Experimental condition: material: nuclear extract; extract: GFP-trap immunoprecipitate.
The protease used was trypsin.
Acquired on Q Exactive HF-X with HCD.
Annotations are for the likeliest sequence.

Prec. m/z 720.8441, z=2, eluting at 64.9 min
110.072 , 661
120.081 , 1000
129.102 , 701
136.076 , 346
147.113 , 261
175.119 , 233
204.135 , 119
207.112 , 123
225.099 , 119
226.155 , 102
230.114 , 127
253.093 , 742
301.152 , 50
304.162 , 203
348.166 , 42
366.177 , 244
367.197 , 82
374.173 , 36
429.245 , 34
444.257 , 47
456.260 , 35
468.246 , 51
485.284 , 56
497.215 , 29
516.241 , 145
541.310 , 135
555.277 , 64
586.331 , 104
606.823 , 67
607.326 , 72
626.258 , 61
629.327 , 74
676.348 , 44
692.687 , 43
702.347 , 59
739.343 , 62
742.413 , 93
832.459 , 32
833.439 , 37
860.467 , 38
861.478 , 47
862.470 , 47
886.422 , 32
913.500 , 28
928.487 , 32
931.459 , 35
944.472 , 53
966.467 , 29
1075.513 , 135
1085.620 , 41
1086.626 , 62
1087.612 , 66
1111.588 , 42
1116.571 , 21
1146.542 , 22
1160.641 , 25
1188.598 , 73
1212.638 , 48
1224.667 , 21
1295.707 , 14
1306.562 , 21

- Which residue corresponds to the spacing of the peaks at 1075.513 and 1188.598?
  The step is 113.085; leucine or isoleucine (L/I) has residue mass 113.084 and matches it.

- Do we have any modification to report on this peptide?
  No, none to report.

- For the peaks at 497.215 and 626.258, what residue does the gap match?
  Difference 129.043, in line with glutamate (E) (residue mass 129.043).

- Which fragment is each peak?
  147.113 (y1), 204.135 (y2), 367.197 (y3), 468.246 (y4), 555.277 (y5), 702.347 (y6), 944.472 (y8), 1075.513 (y9), 1188.598 (y10), 253.093 (b2), 366.177 (b3), 497.215 (b4), 626.258 (b5), 739.343 (b6), 129.102 (y1-H2O), 348.166 (b3-H2O), 225.099 (a2), 374.173 (internal IME), 110.072 (H immonium), 120.081 (F immonium), 136.076 (Y immonium)

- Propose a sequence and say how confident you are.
  #1 DHIMEIFSTYGK | 0.99

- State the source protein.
  RNA-binding protein with serine-rich domain 1 (Rnps1, Q99M28), residues 175 to 186.